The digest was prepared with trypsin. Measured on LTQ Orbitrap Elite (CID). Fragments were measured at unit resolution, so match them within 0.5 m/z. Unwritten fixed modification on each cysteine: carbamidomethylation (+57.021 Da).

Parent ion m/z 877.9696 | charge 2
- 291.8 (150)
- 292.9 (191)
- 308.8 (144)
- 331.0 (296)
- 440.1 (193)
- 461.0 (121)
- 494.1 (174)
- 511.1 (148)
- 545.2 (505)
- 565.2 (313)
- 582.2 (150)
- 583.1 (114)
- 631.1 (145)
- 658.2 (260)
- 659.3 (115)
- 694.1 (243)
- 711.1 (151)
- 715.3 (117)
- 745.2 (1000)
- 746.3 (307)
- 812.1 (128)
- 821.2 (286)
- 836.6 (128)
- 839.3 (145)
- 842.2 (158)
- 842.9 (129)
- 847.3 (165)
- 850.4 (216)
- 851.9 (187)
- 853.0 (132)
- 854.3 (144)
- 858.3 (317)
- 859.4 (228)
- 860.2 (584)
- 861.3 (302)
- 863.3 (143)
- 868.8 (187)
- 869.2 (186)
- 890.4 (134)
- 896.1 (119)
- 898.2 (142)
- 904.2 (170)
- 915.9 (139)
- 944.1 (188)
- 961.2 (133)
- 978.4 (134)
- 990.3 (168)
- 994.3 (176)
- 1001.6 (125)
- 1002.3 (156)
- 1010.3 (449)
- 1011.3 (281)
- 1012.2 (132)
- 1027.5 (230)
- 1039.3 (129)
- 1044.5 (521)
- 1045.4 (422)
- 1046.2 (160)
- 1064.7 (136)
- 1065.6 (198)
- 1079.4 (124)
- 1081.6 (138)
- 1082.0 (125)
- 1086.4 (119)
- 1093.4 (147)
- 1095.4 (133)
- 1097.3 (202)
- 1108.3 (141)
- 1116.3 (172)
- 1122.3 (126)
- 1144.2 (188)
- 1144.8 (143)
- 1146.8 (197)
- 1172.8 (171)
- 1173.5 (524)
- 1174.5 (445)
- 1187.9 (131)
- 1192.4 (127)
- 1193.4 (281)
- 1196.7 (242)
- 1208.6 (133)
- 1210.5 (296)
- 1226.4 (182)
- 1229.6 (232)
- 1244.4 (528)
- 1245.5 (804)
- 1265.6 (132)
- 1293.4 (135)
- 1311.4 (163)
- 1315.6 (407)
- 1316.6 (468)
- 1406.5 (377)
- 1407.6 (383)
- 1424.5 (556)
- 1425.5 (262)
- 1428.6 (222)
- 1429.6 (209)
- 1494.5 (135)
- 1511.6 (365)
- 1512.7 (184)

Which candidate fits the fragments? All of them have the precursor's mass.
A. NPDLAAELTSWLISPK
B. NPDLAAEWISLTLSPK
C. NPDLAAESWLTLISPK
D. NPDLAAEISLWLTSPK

The peptide is NPDLAAEWISLTLSPK (B). A count of matched b and y ions gives 17 for A, 22 for B, 17 for C and 17 for D.

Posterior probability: 99%
Fragment assignments:
331.0: y3
440.1: b4
494.1: b5-NH3
511.1: b5
545.2: y5
565.2: b6-NH3
582.2: b6
658.2: y6 or y12++
694.1: b7-NH3
711.1: b7
745.2: y7
746.3: y7 isotope
858.3: y8
868.8: p-H2O++
1010.3: b9
1011.3: b9 isotope
1044.5: y9
1045.4: y9 isotope
1079.4: b10-H2O
1097.3: b10
1173.5: y10
1174.5: y10 isotope
1192.4: b11-H2O
1193.4: b11-NH3
1210.5: b11
1244.4: y11
1293.4: b12-H2O
1315.6: y12
1407.6: b13-NH3
1424.5: b13
1425.5: b13 isotope
1428.6: y13
1429.6: y13 isotope
1511.6: b14
1512.7: b14 isotope